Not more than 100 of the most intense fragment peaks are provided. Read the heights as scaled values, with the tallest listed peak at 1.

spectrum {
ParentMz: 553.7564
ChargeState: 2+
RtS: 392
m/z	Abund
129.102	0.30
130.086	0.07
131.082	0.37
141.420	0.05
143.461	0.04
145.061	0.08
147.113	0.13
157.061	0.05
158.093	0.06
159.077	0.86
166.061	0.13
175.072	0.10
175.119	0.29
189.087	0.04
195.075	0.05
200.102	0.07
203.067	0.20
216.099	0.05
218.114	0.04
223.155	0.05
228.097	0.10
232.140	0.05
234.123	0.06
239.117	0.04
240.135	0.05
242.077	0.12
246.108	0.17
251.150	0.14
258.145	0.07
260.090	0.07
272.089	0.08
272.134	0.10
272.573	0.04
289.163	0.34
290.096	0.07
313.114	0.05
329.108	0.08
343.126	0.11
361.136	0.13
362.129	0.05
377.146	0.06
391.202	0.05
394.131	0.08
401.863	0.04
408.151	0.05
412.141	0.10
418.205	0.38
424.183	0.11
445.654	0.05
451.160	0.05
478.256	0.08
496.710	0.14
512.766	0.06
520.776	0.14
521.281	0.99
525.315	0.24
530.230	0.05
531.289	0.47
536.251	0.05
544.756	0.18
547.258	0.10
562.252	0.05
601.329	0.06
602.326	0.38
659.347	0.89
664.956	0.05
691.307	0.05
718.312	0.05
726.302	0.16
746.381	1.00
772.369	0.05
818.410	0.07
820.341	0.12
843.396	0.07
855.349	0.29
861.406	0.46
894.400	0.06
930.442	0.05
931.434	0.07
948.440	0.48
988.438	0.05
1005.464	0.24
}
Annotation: 175.119 [y1] | 289.163 [y2] | 418.205 [y3] | 531.289 [y4] | 602.326 [y5] | 659.347 [y6] | 746.381 [y7] | 861.406 [y8] | 948.440 [y9] | 1005.464 [y10] | 159.077 [b2] | 246.108 [b3] | 361.136 [b4] | 158.093 [y1-NH3] | 272.134 [y2-NH3] | 843.396 [y8-H2O] | 988.438 [y10-NH3] | 228.097 [b3-H2O] | 343.126 [b4-H2O] | 131.082 [a2] | 218.114 [a3] | 544.756 [precursor-H2O++] | 145.061 [internal-GS] | 175.072 [internal-SD-CO] | 203.067 [internal-SD] | 216.099 [internal-SGA] | 242.077 [internal-GSD-H2O] | 260.090 [internal-GSD] | 272.089 [internal-SDS-H2O] | 290.096 [internal-SDS]
Candidate sequences:
  TGSDSGAIENR - 99%
Formula: C42H71N15O20 | Monoisotopic mass: 1105.5000 Da | Mass error: -1.6 ppm | Intensity explained: 61% | Bonds covered: 10 of 10 | Residues the ladder does not order: none

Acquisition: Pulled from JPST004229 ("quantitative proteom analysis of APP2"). Material from Arabidopsis thaliana was analysed. The proteins were cleaved with trypsin. Data were collected with HCD fragmentation on Orbitrap Exploris 480.